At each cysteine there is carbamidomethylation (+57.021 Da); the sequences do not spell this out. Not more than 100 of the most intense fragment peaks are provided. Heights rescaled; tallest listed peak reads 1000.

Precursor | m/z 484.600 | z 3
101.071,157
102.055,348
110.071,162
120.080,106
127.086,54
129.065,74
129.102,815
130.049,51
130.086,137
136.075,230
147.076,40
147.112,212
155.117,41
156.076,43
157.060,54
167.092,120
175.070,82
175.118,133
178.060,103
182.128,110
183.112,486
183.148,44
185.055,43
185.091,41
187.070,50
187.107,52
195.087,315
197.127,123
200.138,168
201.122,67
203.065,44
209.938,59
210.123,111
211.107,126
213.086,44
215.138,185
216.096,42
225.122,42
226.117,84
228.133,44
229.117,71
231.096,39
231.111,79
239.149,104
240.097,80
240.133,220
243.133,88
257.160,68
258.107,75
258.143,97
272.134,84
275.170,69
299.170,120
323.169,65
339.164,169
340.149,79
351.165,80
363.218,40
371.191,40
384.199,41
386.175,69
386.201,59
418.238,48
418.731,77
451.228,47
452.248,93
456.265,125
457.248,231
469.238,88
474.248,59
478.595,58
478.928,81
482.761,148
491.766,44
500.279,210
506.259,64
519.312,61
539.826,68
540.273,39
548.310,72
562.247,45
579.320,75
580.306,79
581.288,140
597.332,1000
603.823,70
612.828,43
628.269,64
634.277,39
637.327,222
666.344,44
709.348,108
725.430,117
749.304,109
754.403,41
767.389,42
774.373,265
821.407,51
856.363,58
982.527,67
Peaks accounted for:
147.112,y1 +K
275.170,y2 +Q
500.279,y4 +PQ
597.332,y5 +P
299.170,y5 2+
725.430,y6 +K
363.218,y6 2+
982.527,y8 +EQ
491.766,y8 2+
548.310,y9 2+ +I
612.828,y10 2+ +E
228.133,b2 +QV
129.102,y1-H2O
130.086,y1-NH3
257.160,y2-H2O
258.143,y2-NH3
386.201,y3-NH3
580.306,y5-NH3
418.731,y7-NH3 2+
482.761,y8-H2O 2+
603.823,y10-H2O 2+
210.123,b2-H2O
211.107,b2-NH3
339.164,b3-H2O
340.149,b3-NH3
452.248,b4-H2O
581.288,b5-H2O
709.348,b6-H2O
101.071,a1
200.138,a2
478.595,parent-H2O 3+
323.169,internal PPQ
371.191,internal IEQ
451.228,internal PPQQ
102.055,immonium E
478.928,parent-H2O 3+ isotope
Proposed peptide: QVEIEQKPPQQK (secure, 99%)
PTMs: none
Theoretical neutral mass: 1450.7780 Da
Intensity explained: 47%
Bond coverage: 8 of 11
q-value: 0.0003
Protein match: AP-1 complex subunit gamma (LOC116289305, A0A6P8HHK9)
Neutral mass: 1450.778 Da
Residues the ladder does not order: Q1-V2, E5-Q6, P9-Q10

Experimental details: Sample species: Actinia fragacea. Sample details: extract: SDT buffer protein extract, trypsin digest. Digestion of the proteins employed trypsin. Tandem mass spectra were obtained on Q Exactive HF.